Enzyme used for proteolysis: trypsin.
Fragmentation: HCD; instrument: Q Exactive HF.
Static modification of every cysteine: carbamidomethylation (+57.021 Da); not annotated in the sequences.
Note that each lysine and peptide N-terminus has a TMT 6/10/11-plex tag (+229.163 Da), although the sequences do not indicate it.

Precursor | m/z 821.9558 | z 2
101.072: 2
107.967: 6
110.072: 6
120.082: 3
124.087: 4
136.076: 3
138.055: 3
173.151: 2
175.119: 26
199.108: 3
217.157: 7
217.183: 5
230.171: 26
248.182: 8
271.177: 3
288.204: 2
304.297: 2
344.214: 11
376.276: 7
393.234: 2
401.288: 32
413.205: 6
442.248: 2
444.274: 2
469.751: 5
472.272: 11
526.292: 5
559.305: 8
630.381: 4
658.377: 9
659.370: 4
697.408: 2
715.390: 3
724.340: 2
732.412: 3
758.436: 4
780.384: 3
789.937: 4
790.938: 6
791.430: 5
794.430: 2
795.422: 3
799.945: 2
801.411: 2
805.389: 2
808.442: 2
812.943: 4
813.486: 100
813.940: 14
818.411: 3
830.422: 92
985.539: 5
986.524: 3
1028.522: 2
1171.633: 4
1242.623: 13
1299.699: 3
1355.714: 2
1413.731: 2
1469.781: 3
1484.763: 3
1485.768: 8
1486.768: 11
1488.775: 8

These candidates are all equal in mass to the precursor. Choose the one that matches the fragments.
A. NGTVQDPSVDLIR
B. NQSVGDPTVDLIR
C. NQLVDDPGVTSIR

Option B.

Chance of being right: 0.99
Peak labels: 101.072 (immonium Q); 175.119 (y1); 199.108 (internal-PT); 230.171 (whole tag); 271.177 (y2-NH3); 288.204 (y2); 344.214 (b1); 401.288 (y3); 413.205 (internal-DPTV); 444.274 (a2); 472.272 (b2); 526.292 (internal-PTVDL); 559.305 (b3); 630.381 (a4); 658.377 (b4); 715.390 (b5); 812.943 (p-H2O^2+); 813.486 (y7); 830.422 (b6); 985.539 (y9); 1028.522 (b8); 1171.633 (y11); 1242.623 (b10); 1299.699 (y12); 1355.714 (b11)